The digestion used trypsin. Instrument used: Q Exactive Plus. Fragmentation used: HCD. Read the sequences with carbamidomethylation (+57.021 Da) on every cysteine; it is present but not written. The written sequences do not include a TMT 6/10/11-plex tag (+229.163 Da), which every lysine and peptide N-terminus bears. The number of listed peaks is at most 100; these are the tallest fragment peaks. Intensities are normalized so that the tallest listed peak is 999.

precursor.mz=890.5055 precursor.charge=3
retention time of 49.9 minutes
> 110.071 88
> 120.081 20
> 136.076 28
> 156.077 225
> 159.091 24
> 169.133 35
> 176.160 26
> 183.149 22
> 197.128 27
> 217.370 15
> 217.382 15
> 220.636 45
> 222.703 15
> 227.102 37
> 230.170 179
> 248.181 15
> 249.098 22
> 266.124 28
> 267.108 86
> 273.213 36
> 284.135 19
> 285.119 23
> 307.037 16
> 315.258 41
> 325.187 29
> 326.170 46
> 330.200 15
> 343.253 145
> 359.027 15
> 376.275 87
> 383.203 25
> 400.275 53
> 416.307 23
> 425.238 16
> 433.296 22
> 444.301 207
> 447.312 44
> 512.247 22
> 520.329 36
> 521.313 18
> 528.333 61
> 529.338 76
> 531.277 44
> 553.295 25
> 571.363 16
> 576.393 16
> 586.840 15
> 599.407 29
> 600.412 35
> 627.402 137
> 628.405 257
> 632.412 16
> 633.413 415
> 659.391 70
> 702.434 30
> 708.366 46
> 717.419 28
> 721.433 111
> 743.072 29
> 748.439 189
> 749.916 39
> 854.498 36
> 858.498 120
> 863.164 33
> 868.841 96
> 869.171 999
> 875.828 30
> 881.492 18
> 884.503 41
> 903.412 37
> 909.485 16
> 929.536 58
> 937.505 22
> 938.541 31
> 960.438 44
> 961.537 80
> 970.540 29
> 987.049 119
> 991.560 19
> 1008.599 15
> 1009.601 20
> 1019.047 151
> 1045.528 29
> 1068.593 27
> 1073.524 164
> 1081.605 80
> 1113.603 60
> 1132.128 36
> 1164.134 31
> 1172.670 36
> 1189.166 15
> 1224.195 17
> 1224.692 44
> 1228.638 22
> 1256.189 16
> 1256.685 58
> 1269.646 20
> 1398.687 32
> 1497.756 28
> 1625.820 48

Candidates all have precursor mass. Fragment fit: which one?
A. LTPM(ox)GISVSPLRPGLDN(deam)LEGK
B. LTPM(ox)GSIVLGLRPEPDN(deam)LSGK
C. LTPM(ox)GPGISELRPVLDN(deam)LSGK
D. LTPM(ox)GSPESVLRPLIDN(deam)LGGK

The answer is C. Matched b and y fragment ions: 8 for A, 12 for B, 16 for C and 7 for D.

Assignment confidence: high, 95%
Fragment matches: 376.275 y1; 433.296 y2; 520.329 y3; 633.413 y4; 748.439 y5; 1172.670 y9; 586.840 y9++; 721.433 y11++; 991.560 y17++; 1113.603 y19++; 1164.134 y20++; 343.253 b1; 444.301 b2; 1228.638 b10; 961.537 b16++; 1019.047 b17++; 1081.605 y19-CH4SO++; 1132.128 y20-CH4SO++; 315.258 a1; 416.307 a2; 869.171 parent-CH4SO+++; 884.503 parent-H2O+++; 325.187 internal-GPGI; 425.238 internal-PVLD; 230.170 whole tag